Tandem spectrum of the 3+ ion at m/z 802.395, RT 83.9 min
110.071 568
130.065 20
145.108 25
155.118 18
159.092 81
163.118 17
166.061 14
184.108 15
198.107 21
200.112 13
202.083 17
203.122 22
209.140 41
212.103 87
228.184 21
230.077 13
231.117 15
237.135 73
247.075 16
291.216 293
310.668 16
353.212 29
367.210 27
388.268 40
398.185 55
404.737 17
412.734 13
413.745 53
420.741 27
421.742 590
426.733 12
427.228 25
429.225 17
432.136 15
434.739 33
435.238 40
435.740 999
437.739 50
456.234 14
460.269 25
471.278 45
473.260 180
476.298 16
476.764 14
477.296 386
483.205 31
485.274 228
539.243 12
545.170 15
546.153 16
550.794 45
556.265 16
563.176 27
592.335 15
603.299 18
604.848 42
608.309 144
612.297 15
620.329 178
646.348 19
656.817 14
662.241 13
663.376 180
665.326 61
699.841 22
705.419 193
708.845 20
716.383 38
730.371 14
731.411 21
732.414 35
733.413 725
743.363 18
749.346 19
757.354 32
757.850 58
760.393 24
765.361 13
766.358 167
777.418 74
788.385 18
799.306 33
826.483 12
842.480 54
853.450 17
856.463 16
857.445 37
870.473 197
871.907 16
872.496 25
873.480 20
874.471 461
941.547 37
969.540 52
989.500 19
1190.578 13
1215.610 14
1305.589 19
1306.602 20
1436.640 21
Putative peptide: (+144.10)-RGDFIHVMDNSDPNWWK(+144.10) 0.99
PTMs: an iTRAQ 4-plex tag on the N-terminus and an iTRAQ 4-plex tag on K17
Chemical formula: C103[13C]6H157N29[15N]2O29S
Monoisotopic mass: 2404.1626 Da
Bonds covered: 14 of 16
Species: Homo sapiens
Neutral mass: 2404.163 Da
Residues the ladder does not order: R1-D3
Peak assignments: H immonium 110.071; cleaved tag 145.108; W immonium 159.092; int PN-CO 184.108; int NS 202.083; int VM-CO 203.122; int PN 212.103; int DN 230.077; int VM 231.117; b3 2+ 237.135; int MD 247.075; y1 291.216; b4 2+ 310.668; b5 2+ 367.210; int PNW 398.185; b6-H2O 2+ 426.733; b6-NH3 2+ 427.228; y5-NH3 2+ 429.225; int DNSD 432.136; b6 2+ 435.740; y5 2+ 437.739; b3-NH3 456.234; y2-NH3 460.269; b3 473.260; b7-NH3 2+ 476.764; y2 477.296; int HVMD 483.205; b7 2+ 485.274; b8 2+ 550.794; a4 592.335; b4-NH3 603.299; b9 2+ 608.309; b4 620.329; y3-NH3 646.348; b10-NH3 2+ 656.817; y3 663.376; b10 2+ 665.326; b11-H2O 2+ 699.841; a5 705.419; b11 2+ 708.845; b5-NH3 716.383; b5 733.413; b12-H2O 2+ 757.354; b12-NH3 2+ 757.850; y4-NH3 760.393; b12 2+ 766.358; y4 777.418; a6 842.480; b6-NH3 853.450; y5-NH3 857.445; b6 870.473; b14 2+ 871.907; y5 874.471; a7 941.547; b7 969.540; y6 989.500; y8 1190.578; b9 1215.610; y10 1436.640

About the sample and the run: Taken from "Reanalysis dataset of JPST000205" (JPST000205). Sample source (organism): Homo sapiens. The sample: strain: HCT116; material: cells; health: colorectal cancer; itraq mix: metastatic clone (116, 117) vs non-metastatic parent clone (114, 115). Proteolytic enzyme: trypsin. The data come from LTQ Orbitrap Velos.